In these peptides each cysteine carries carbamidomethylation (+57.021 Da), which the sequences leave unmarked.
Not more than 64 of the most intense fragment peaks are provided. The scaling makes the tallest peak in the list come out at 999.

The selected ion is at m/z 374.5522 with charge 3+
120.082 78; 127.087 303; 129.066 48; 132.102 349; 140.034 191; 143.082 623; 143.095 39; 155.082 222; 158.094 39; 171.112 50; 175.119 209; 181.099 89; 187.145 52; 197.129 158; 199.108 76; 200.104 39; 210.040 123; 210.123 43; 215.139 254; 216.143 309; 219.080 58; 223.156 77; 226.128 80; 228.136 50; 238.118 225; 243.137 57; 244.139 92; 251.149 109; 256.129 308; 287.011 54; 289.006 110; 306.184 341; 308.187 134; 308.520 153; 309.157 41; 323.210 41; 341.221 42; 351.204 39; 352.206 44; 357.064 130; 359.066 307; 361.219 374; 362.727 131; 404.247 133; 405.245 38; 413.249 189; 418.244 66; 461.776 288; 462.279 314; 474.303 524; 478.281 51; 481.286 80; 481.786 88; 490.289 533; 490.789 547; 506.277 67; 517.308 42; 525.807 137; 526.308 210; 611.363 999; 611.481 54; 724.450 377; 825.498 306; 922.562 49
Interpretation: AAGPTLHISVR, probability 99%
Elemental formula: C49H84N16O14
Mass error: -0.5 ppm
Matched intensity: 75%
Measured neutral mass: 1120.635 Da
Stretches of unproven order: S9-V10
Identified fragments:
y1	175.119
y3	361.219
y4	474.303
y5	611.363
y5++	306.184
y6	724.450
y6++	362.727
y7	825.498
y7++	413.249
y8++	461.776
y8+++	308.187
y9++	490.289
y10++	525.807
b2	143.082
b3	200.104
y1-NH3	158.094
y7-H2O++	404.247
y9-H2O++	481.286
internal-GP-CO	127.087
internal-AG	129.066
internal-GP	155.082
internal-PT-CO	171.112
internal-PT-H2O	181.099
internal-TL-CO	187.145
internal-TL-H2O	197.129
internal-PT	199.108
internal-TL	215.139
internal-LH-CO	223.156
internal-GPT-H2O	238.118
internal-LH	251.149
internal-GPT	256.129
y8+++ iso1	308.520
y8++ iso1	462.279
y9-H2O++ iso1	481.786
y9++ iso1	490.789

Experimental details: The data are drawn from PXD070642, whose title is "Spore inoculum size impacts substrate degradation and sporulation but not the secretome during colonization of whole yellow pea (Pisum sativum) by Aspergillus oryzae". The study's record names Lathyrus oleraceus and Aspergillus oryzae RIB40. Conditions of this sample: material: aqueous extract of colonized pea; time: 7 days; medium: whole yellow pea (solid-state fermentation). Digest: trypsin. MS used: Orbitrap Exploris 480.